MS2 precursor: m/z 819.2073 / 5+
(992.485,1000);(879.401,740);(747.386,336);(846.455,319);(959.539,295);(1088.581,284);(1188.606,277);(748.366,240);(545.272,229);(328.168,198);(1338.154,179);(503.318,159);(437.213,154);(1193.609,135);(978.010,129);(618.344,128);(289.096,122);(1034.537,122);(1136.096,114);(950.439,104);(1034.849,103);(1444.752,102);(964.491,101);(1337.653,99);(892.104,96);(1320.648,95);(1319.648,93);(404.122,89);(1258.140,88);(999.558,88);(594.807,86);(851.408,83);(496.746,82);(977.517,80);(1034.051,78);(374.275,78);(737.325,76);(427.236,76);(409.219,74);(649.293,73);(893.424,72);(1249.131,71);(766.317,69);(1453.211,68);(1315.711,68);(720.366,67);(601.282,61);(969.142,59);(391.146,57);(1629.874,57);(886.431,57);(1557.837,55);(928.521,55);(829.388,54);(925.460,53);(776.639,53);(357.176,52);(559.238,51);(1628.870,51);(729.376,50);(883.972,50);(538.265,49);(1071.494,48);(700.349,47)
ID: IGEHPDVMLPVMVC(cam)QDGFITSHAIENIELVEDEKVK
Assignment confidence: firm
Modifications: carbamidomethylation on C14
Calculated monoisotopic mass: 4091.0054 Da
Precursor error: -1.3 ppm
Intensity explained: 81%
Protein match: Pyruvate flavodoxin/ferredoxin oxidoreductase domain protein (Cthe_2392, A3DI15)
Measured neutral mass: 4091.000 Da
Order taken from the database: I1-H4, P5-D6, C14-Q15, G17-F18, T20-H22, N26-I27, K34-K36
Assignments: int. C(cam)Q (289.096), int. PVM (328.168), int. IEN (357.176), y3+ (374.275), int. MVC(cam) (391.146), int. C(cam)QD (404.122), a4+ (409.219), int. PVMV (427.236), b4+ (437.213), b9++ (496.746), y4+ (503.318), b10++ (545.272), b11++ (594.807), y5+ (618.344), b6+ (649.293), a7+ (720.366), y6-H2O+ (729.376), y6+ (747.386), b7+ (748.366), y7+ (846.455), a8+ (851.408), b8+ (879.401), y23+++ (892.104), y8+ (959.539), a9+ (964.491), y17++ (977.517), b9+ (992.485), y18++ (1034.051), y9+ (1088.581), y20++ (1136.096), b11+ (1188.606), y21++ (1193.609), y22-NH3++ (1249.131), y11+ (1315.711), b12+ (1319.648), b12+ isotope (1320.648), y23++ (1337.653), y23++ isotope (1338.154), y12+ (1444.752), y13+ (1557.837), y14+ (1628.870), y14+ isotope (1629.874)

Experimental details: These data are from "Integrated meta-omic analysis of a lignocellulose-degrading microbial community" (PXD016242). Experimental condition: organism: SEM1b microbial consortium (Ruminiclostridium thermocellum, Coprothermobacter proteolyticus, Methanothermobacter thermautotrophicus and others); material: cells from culture; medium: spruce cellulose medium; time: 18 h. Peptides were generated by digestion with trypsin. MS2 spectra: HCD, acquired on Q Exactive.